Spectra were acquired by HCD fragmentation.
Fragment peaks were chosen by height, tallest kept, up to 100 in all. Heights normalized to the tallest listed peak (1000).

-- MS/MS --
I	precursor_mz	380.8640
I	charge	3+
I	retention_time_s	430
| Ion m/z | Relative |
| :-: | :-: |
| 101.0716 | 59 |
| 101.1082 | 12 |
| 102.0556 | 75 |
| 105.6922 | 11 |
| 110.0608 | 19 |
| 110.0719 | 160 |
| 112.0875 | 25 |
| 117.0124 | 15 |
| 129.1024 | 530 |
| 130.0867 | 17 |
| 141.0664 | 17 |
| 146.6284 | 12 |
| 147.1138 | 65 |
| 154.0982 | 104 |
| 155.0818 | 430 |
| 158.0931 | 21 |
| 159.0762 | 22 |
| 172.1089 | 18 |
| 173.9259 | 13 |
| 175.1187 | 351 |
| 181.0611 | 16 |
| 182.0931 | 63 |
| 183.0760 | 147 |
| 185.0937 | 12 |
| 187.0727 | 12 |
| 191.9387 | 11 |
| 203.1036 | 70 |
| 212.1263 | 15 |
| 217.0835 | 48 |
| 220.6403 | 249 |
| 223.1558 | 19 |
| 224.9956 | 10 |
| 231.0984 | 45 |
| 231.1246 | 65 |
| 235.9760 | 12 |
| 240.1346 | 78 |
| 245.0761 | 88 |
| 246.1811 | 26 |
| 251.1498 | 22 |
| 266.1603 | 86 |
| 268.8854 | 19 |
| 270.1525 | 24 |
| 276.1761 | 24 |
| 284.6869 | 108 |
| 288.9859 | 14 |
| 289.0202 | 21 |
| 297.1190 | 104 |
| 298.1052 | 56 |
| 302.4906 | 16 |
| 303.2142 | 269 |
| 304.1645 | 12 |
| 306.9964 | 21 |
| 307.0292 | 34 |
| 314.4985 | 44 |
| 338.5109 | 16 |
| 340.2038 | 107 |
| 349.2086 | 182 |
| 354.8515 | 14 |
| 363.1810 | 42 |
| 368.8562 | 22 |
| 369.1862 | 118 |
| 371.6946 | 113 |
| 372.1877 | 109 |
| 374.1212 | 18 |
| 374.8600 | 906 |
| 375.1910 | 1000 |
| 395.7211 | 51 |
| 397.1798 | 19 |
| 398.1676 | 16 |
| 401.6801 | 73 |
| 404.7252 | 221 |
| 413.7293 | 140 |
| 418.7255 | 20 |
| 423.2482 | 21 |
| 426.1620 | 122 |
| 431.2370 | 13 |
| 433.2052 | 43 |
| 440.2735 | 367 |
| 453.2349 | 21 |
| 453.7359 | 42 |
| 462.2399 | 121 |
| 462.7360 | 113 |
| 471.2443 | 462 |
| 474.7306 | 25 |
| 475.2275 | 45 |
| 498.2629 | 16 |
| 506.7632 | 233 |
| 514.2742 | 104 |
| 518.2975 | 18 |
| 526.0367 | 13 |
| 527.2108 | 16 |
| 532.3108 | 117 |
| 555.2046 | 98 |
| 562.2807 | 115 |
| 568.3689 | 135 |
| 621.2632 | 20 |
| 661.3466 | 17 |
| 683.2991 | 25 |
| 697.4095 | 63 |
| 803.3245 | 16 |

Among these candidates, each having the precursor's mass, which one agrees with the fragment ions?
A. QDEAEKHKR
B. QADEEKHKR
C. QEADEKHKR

QADEEKHKR, listed as B. Ion types: b and y; matched: 9 for A, 11 for B and 9 for C.

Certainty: very high, 99%
Identified fragments: 375.1910 [precursor-NH3+++], 374.8600 [precursor-H2O+++], 471.2443 [y7++], 440.2735 [y3], 175.1187 [y1], 303.2142 [y2], 220.6403 [y3++], 506.7632 [y8++], 404.7252 [y6-H2O++], 349.2086 [y5++], 110.0719 [immonium H], 183.0760 [b2-NH3], 413.7293 [y6++], 568.3689 [y4], 426.1620 [b4-H2O], 462.2399 [y7-H2O++], 462.7360 [y7-NH3++], 284.6869 [y4++], 340.2038 [y5-H2O++], 297.1190 [b3-H2O], 555.2046 [b5-H2O], 245.0761 [internal DE], 266.1603 [internal KH], 102.0556 [immonium E], 697.4095 [y5], 182.0931 [b2-H2O], 101.0716 [a1], 298.1052 [b3-NH3], 217.0835 [internal DE-CO], 475.2275 [b8-NH3++], 314.4985 [y7+++], 112.0875 [immonium R-NH3], 474.7306 [b8-H2O++], 683.2991 [b6-H2O], 276.1761 [y4-NH3++], 159.0762 [internal AD-CO], 158.0931 [y1-NH3], 423.2482 [y3-NH3], 172.1089 [a2], 374.1212 [internal DEE], 212.1263 [y3-NH3++], 101.1082 [immonium K], 187.0727 [internal AD]